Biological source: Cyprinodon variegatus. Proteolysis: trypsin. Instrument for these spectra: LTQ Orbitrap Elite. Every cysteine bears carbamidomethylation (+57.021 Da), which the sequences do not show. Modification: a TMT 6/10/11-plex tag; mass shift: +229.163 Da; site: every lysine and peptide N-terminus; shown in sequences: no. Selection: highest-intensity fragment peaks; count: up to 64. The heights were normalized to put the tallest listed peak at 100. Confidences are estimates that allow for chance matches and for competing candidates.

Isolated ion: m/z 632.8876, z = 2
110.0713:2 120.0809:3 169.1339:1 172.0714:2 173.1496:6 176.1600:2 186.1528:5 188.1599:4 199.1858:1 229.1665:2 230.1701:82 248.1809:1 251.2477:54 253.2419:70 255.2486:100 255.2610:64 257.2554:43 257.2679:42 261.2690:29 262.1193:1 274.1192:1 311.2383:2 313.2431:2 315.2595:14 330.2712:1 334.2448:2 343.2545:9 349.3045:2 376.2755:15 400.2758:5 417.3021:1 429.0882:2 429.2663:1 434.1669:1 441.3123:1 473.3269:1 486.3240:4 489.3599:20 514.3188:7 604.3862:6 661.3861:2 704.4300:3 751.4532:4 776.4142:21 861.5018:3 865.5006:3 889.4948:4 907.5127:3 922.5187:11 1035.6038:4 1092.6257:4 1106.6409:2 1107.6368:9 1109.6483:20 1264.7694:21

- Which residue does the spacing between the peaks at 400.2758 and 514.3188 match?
  Difference 114.0430, in line with asparagine (N) (residue mass 114.0429).

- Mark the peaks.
  imm F 120.0809, whole tag 230.1701, a1 315.2595, b1 343.2545, y1 376.2755, b2 400.2758, a3 486.3240, y2 489.3599, b3 514.3188, y3 604.3862, b4 661.3861, y4 751.4532, b5 776.4142, a6 861.5018, y5 865.5006, b6 889.4948, y6 922.5187, prec 1264.7694

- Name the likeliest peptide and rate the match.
  IGNFDLK - 99%